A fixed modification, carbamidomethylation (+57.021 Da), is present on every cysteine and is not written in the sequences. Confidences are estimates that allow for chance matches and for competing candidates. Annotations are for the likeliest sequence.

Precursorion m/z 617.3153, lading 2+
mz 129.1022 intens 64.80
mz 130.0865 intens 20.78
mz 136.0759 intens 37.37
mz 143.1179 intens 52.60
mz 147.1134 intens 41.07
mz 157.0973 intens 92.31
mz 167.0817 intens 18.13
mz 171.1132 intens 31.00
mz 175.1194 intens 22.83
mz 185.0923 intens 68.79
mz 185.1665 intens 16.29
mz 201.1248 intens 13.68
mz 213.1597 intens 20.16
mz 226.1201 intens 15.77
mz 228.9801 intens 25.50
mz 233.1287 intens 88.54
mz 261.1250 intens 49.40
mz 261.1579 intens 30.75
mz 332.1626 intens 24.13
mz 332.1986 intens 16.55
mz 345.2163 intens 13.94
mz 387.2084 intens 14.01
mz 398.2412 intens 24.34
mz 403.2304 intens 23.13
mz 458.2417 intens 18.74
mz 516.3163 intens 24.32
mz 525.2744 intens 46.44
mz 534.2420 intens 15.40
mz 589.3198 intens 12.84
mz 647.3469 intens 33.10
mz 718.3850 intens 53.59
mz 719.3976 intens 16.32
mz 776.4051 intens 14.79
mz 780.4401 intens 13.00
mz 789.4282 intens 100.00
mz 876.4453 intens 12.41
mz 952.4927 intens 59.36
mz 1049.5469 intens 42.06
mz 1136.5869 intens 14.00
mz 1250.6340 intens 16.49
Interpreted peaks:
| m/z | ion |
|---|---|
| 129.1022 | y1-H2O |
| 130.0865 | y1-NH3 |
| 136.0759 | Y immonium |
| 147.1134 | y1 |
| 157.0973 | a2 |
| 167.0817 | b2-H2O |
| 185.0923 | b2 |
| 233.1287 | internal PY-CO |
| 261.1250 | internal PY |
| 261.1579 | y2 |
| 332.1626 | internal PYA |
| 332.1986 | y3 |
| 387.2084 | internal AAML |
| 403.2304 | y4 |
| 516.3163 | y5 |
| 525.2744 | y10++ |
| 534.2420 | internal PYAAM |
| 647.3469 | y6 |
| 718.3850 | y7 |
| 789.4282 | y8 |
| 952.4927 | y9 |
| 1049.5469 | y10 |
| 1136.5869 | y11 |
Proposed peptide: PSPYAAMLAANK, probability 0.90
Modified residues: none | Monoisotopic mass: 1232.6223 Da | Order not fixed by the main ion series: none

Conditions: Experimental condition: organism: Metallosphaera javensis; material: whole cells; treatment: none (host monoculture). Proteins were proteolysed with trypsin. MS2 spectra: HCD, acquired on Orbitrap Exploris 480.